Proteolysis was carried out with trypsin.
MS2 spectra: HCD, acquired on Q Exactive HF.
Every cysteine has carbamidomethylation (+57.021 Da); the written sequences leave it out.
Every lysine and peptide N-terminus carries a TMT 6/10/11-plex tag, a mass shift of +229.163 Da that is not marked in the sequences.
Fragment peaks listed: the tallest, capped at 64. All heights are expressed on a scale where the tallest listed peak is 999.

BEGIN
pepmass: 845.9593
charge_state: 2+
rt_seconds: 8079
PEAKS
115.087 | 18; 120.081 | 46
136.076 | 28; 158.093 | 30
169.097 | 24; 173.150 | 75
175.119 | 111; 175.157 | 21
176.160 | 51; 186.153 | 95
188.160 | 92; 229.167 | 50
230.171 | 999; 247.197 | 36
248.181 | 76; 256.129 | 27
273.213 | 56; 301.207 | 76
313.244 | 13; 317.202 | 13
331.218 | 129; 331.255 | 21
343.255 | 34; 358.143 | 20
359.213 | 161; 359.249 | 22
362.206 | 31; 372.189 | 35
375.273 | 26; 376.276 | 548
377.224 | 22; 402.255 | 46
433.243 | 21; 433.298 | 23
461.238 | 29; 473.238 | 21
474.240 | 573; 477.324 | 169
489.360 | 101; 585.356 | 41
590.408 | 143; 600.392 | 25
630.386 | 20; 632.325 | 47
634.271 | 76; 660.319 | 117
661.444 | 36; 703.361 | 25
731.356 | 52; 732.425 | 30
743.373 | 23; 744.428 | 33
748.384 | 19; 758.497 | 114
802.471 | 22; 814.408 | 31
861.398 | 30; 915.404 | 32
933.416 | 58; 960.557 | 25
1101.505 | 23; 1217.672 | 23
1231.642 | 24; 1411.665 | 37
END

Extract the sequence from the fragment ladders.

The precursor's neutral mass is 1689.904 Da, given m/z 845.9593 and charge 2+.

y series, read from the C-terminus, beginning at water plus a proton (19.018):
y1 376.276: +357.258 = K(+229.16)
y2 477.324: +101.048 = T
y3 590.408: +113.084 = L/I
y4 661.444: +71.036 = A
y5 758.497: +97.053 = P
y7 960.557: +202.060 = a gap (could be A + M, or D + S, in either order)
y9 1217.672: +257.115 = a gap (could be A + W, or E + Q, in either order)
From the final y ion to the full peptide (MH+): 473.24 = a gap (could be D + E, or M(+15.99) + P, after taking off the terminal +229.16, in either order)

b series read N-terminus first; origin at a proton (1.007):
b1 359.213: +358.206 = E with the terminal +229.16
b2 474.240: +115.027 = D
b3 660.319: +186.079 = W
b4 731.356: +71.037 = A
b6 933.416: +202.060 = a gap (could be A + M, or D + S, in either order)
b8 1101.505: +168.089 = a gap (could be A + P, in either order)
MH+ less water exceeds the last b ion by 571.40, corresponding to a stretch that the mass alone does not identify

Result: EDWA[202.060 Da]PALTK, incomplete where a mass is shown. Each L may be isoleucine.

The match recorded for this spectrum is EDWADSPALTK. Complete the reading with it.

DS accounts for the 202.060 gap (calc. 202.059).
Total: 1689.898 Da calculated, 1689.904 Da from the precursor.

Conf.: 0.99
Fragment assignments: 230.171 -> intact tag; 474.240 -> b2; 376.276 -> y1; 477.324 -> y2; 359.213 -> b1; 590.408 -> y3; 331.218 -> a1; 660.319 -> b3; 758.497 -> y5; 933.416 -> b6; 731.356 -> b4; 632.325 -> a3; 661.444 -> y4; 915.404 -> b6-H2O; 256.129 -> internal SPA; 960.557 -> y7; 703.361 -> a4; 169.097 -> internal PA; 1101.505 -> b8; 1217.672 -> y9; 359.249 -> y1-NH3